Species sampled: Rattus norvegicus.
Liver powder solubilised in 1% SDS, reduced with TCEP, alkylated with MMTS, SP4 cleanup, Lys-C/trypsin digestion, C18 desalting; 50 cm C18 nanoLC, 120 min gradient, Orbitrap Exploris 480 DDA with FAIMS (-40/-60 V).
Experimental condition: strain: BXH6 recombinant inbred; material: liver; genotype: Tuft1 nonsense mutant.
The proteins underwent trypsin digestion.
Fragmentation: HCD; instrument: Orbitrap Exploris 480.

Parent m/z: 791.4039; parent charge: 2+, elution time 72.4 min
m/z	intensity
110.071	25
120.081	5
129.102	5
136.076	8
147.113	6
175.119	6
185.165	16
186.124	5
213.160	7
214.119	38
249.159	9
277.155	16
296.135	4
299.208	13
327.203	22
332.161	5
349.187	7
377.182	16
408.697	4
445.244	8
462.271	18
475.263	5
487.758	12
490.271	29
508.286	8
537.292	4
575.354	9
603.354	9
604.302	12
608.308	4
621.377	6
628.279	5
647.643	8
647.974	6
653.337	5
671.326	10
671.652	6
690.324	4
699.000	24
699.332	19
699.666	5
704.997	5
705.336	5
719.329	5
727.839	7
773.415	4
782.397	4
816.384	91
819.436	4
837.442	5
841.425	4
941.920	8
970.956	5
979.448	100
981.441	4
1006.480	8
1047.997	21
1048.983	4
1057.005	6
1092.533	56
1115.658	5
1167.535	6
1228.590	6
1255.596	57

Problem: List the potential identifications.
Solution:
* GGVIYIYPDEAAASR	firm, 99%

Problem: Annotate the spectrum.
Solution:
m/z 979.448: y9
m/z 816.384: y8
m/z 1255.596: y11
m/z 1092.533: y10
m/z 214.119: b3
m/z 490.271: b5
m/z 327.203: b4
m/z 462.271: a5
m/z 185.165: int. VI-28
m/z 277.155: int. IY
m/z 299.208: a4
m/z 604.302: y6
m/z 603.354: b6
m/z 249.159: int. IY-28
m/z 575.354: a6
m/z 136.076: immonium Y
m/z 213.160: int. VI
m/z 175.119: y1
m/z 475.263: y5
m/z 186.124: a3
m/z 719.329: y7
m/z 782.397: prec-18^2
m/z 408.697: y8^2